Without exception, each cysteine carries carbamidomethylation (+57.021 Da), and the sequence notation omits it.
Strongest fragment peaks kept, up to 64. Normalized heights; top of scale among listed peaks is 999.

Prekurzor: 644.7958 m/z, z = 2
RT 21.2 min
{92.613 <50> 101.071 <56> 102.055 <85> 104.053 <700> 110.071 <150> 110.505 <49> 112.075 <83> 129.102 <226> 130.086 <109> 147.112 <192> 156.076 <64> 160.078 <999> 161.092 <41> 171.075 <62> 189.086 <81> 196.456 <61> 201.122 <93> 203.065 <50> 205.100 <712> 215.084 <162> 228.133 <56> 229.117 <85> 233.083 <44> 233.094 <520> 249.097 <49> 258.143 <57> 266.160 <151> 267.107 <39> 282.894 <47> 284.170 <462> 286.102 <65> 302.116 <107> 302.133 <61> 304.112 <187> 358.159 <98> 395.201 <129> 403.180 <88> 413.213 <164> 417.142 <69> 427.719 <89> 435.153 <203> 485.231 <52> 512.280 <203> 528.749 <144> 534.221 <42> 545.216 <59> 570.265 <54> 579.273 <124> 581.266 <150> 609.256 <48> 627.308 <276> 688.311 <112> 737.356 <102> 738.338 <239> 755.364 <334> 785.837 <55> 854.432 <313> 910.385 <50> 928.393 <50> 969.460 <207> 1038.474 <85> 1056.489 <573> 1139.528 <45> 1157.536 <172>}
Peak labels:
ion	m/z
Q immonium	101.071
E immonium	102.055
M immonium	104.053
H immonium	110.071
y1-H2O	129.102
y1-NH3	130.086
y1	147.112
internal-TS-CO	161.092
internal-TS-H2O	171.075
internal-TS	189.086
internal-VE-CO	201.122
internal-SD	203.065
a2	205.100
b2-H2O	215.084
internal-VQ	228.133
internal-VE	229.117
b2	233.094
internal-EH-H2O	249.097
y2-H2O	266.160
internal-EH	267.107
y2	284.170
internal-TSD-H2O	286.102
b3-H2O	302.116
internal-SDV	302.133
internal-TSD	304.112
y3-H2O	395.201
internal-TSDV	403.180
y3	413.213
b4-H2O	417.142
y7^2+	427.719
b4	435.153
y8^2+	485.231
y4	512.280
y9^2+	528.749
b5	534.221
y10-H2O^2+	570.265
y10^2+	579.273
y5	627.308
y6-H2O	737.356
y6-NH3	738.338
y6	755.364
y7	854.432
y8	969.460
y9-H2O	1038.474
y9	1056.489
y10-H2O	1139.528
y10	1157.536
Peptide matches: {"MTSDVQDVEHK": "very strong"}
Calculated monoisotopic mass: 1287.5765 Da | Mass error: +0.4 ppm | Intensity explained: 80% | Backbone bonds with an ion: 10 of 10 | Species: Sparus aurata | Neutral mass: 1287.577 Da

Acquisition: Sample species: Sparus aurata. Recorded for this sample: material: skin mucus; treatment: repeated net-handling. Cleavage enzyme: trypsin. The instrument was Q Exactive.